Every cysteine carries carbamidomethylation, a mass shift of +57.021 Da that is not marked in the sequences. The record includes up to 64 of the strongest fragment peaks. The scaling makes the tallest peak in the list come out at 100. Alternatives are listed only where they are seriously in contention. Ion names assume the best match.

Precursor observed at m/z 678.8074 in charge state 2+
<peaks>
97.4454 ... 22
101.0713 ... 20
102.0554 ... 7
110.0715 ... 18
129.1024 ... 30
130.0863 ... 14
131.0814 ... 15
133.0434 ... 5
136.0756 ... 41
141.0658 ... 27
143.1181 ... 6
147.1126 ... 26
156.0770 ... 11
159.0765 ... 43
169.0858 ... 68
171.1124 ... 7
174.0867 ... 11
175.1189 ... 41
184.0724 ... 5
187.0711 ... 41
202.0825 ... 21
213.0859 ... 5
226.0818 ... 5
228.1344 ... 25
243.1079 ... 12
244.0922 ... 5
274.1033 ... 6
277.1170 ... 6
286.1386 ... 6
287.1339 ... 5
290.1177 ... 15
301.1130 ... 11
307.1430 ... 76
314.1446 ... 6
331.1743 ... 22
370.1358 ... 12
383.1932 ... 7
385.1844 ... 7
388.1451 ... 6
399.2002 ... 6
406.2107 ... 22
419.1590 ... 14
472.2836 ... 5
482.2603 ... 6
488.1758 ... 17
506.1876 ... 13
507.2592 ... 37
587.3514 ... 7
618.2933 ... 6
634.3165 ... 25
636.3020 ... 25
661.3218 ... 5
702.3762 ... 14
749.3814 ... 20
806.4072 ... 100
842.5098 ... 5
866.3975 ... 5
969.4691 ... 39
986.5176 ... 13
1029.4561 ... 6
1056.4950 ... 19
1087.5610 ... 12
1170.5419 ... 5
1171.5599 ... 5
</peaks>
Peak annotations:
m/z 102.0554: immonium E
m/z 129.1024: y1-H2O
m/z 130.0863: y1-NH3
m/z 133.0434: immonium C(cam)
m/z 136.0756: immonium Y
m/z 143.1181: internal GL-CO
m/z 147.1126: y1
m/z 159.0765: a2
m/z 171.1124: internal GL
m/z 174.0867: internal NS-CO
m/z 184.0724: internal NS-H2O
m/z 187.0711: b2
m/z 202.0825: internal NS
m/z 226.0818: internal EN-H2O
m/z 244.0922: internal EN
m/z 290.1177: y2-NH3
m/z 301.1130: b3
m/z 307.1430: y2
m/z 370.1358: b4-H2O
m/z 388.1451: b4
m/z 406.2107: y3
m/z 507.2592: y4
m/z 618.2933: y5-H2O
m/z 636.3020: y5
m/z 749.3814: y6
m/z 806.4072: y7
m/z 969.4691: y8
m/z 1056.4950: y9
m/z 1170.5419: y10
Top hit: GENSYGLETVCK (99%)
Chemical formula: C56H89N15O22S
Calculated mass: 1355.6027 Da
Bond coverage: 10 of 11
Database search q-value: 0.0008

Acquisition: The sample was sourced from Mus musculus. Sample conditions: material: whole brain lysate immunoprecipitate; treatment: control IgG IP; extract: gel plug in-gel tryptic digest. Digestion protease: trypsin. Mass spectrometer Q Exactive Plus, fragmentation HCD.